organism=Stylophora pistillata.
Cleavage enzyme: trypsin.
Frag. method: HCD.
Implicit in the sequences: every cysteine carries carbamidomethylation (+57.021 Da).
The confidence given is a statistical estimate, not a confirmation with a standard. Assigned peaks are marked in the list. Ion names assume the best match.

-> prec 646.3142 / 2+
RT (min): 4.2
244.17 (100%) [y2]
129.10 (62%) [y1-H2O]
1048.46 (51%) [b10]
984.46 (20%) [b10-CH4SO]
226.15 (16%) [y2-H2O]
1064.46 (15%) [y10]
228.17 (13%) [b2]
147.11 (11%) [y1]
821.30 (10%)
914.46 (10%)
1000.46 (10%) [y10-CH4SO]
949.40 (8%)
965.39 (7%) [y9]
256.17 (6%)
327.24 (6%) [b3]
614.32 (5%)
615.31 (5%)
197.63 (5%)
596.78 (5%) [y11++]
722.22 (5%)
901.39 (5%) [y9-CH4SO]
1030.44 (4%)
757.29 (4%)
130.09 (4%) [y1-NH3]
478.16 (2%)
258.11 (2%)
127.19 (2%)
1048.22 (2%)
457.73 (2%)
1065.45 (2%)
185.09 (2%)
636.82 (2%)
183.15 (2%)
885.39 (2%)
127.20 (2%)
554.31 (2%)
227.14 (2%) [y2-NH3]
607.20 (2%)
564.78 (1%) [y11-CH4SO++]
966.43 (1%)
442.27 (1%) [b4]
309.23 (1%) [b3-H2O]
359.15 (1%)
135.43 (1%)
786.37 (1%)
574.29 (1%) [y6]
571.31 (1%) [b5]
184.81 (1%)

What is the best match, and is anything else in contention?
{"VKVDEM(ox)SGADPK": "near certain"}

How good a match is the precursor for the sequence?
From the calculated m/z, 646.3136, an error of +1.0 ppm follows.